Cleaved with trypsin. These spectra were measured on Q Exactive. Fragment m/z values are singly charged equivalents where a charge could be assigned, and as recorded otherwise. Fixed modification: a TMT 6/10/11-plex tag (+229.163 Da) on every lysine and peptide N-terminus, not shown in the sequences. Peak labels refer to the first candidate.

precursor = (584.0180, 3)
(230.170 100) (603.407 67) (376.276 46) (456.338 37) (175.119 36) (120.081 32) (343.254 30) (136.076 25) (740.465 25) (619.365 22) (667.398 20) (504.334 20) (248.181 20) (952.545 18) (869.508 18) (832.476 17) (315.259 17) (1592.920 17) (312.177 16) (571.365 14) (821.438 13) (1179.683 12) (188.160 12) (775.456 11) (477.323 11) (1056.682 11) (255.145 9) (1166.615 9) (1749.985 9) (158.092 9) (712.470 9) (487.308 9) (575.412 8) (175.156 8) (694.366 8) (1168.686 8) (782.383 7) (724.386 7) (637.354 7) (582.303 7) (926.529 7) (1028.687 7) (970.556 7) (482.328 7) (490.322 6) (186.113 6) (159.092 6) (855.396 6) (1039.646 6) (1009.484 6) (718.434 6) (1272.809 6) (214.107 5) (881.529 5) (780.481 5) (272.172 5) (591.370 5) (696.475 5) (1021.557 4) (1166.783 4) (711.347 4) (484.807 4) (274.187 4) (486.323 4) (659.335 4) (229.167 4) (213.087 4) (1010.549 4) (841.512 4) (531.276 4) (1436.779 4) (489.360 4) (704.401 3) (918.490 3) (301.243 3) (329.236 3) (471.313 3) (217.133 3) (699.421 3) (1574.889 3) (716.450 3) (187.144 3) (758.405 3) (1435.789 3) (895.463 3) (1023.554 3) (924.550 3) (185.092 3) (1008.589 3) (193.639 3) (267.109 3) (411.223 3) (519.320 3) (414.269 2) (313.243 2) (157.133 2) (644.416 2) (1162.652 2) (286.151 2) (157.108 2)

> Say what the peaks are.
imm F 120.081; imm Y 136.076; tag ion 230.170; a(1) 315.259; b(1) 343.254; y(1) 376.276; b(2) 456.338; y(2)-H2O 486.323; y(2)-NH3 487.308; y(2) 504.334; a(3) 575.412; b(3) 603.407; y(3) 667.398; y(9)++ 704.401; a(4) 712.470; b(4) 740.465; y(4) 780.481; a(5) 841.512; b(5) 869.508; y(5) 881.529; b(6)-H2O 952.545; b(6) 970.556

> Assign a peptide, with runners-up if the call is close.
  ILFHETLYQK: 90%

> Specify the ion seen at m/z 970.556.
For m/z 970.556, the assignment is b(6): the first 6 residues (ILFHET), charge 1+.

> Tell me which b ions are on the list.
b1, b2, b3, b4, b5 and b6.

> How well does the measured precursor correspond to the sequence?
The calculated m/z is 584.0150, so the error is +5.2 ppm.